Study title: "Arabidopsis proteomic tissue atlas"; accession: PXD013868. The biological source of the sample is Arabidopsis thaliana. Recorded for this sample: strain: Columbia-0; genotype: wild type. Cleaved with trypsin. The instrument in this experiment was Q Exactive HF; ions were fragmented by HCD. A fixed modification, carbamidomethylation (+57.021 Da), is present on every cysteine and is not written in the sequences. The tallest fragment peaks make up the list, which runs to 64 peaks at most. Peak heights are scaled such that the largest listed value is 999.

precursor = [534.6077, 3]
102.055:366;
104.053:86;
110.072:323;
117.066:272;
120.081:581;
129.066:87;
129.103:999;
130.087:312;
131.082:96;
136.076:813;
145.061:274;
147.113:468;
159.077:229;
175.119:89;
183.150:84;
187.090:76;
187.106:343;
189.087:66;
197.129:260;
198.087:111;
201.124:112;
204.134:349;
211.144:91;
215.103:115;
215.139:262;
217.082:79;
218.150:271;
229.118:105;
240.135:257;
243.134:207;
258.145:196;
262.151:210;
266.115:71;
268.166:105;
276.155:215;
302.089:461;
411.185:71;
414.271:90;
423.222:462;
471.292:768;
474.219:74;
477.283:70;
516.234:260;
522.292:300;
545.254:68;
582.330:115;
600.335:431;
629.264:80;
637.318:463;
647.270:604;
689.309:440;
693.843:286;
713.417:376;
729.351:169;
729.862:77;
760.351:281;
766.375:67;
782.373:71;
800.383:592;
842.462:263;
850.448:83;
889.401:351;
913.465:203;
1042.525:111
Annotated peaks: 147.113 y(1) +K; 204.134 y(2) +G; 414.271 y(4) +PL; 471.292 y(5) +G; 600.335 y(6) +E; 713.417 y(7) +L; 842.462 y(8) +E; 258.145 b(2) +KE; 516.234 b(4) +EE; 647.270 b(5) +M; 760.351 b(6) +I; 889.401 b(7) +E; 129.103 y(1)-H2O; 130.087 y(1)-NH3; 187.106 y(2)-NH3; 582.330 y(6)-H2O; 240.135 b(2)-H2O; 629.264 b(5)-H2O; 268.166 int(GPL); 102.055 imm E; 104.053 imm M
Candidates:
1. KEEEMIELEGPLGK (confident)
PTMs: none
Intensity explained: 44%
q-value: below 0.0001
Stretches of unproven order: K1-E2, P11-L12
Probably mixed in: GSASEKEIYDVFEK [z=3] - 145.061 b(2); 276.155 y(2); 423.222 y(3); 522.292 y(4); 637.318 y(5); 689.309 b(7); 800.383 y(6); 913.465 y(7)